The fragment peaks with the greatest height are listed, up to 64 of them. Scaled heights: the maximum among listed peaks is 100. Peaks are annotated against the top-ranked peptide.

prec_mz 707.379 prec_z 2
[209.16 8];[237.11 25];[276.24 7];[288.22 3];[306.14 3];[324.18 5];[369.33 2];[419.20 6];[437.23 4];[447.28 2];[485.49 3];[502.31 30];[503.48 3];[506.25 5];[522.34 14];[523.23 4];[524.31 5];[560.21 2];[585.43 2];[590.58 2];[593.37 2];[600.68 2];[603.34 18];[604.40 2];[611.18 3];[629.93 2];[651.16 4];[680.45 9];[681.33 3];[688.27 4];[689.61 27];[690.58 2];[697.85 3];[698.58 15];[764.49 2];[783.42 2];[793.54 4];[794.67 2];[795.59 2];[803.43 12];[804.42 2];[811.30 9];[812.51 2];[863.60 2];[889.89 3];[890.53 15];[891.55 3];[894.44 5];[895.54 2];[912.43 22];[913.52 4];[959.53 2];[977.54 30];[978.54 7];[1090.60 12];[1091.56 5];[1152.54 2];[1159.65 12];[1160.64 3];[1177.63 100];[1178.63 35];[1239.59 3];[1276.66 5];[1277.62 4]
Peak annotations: 502.31 (y4), 603.34 (y5 +T), 803.43 (y7 +SL), 890.53 (y8 +S), 977.54 (y9 +S), 1090.60 (y10 +L), 1177.63 (y11 +S), 1276.66 (y12 +V), 237.11 (b2 +HV), 324.18 (b3 +S), 437.23 (b4 +L), 524.31 (b5 +S), 811.30 (b8 +SSL), 912.43 (b9 +T), 1239.59 (b12 +PMV), 959.53 (y9-H2O), 1159.65 (y11-H2O), 306.14 (b3-H2O), 419.20 (b4-H2O), 506.25 (b5-H2O), 593.37 (b6-H2O), 680.45 (b7-H2O), 793.54 (b8-H2O), 894.44 (b9-H2O), 209.16 (a2), 698.58 (p-H2O++), 503.48 (y4 M+1), 604.40 (y5 M+1), 794.67 (b8-H2O M+1), 804.42 (y7 M+1), 891.55 (y8 M+1), 895.54 (b9-H2O M+1), 913.52 (b9 M+1), 978.54 (y9 M+1), 1091.56 (y10 M+1), 1178.63 (y11 M+1), 1277.62 (y12 M+1)
Peptide candidates:
* HVSLSSSLTPMVR | high
Modified residues: none
Formula: C60H104N18O19S
Calculated monoisotopic mass: 1412.7446 Da
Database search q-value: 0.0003
Observed mass: 1412.743 Da

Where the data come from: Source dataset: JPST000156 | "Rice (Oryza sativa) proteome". Organism of origin: Oryza sativa. Sample conditions: material: undifferentiated cultured cells; extract: tryptic digest. Proteins were subjected to digestion with trypsin. The measurements were made on LTQ Orbitrap. Fragment m/z values are accurate only to about 0.5.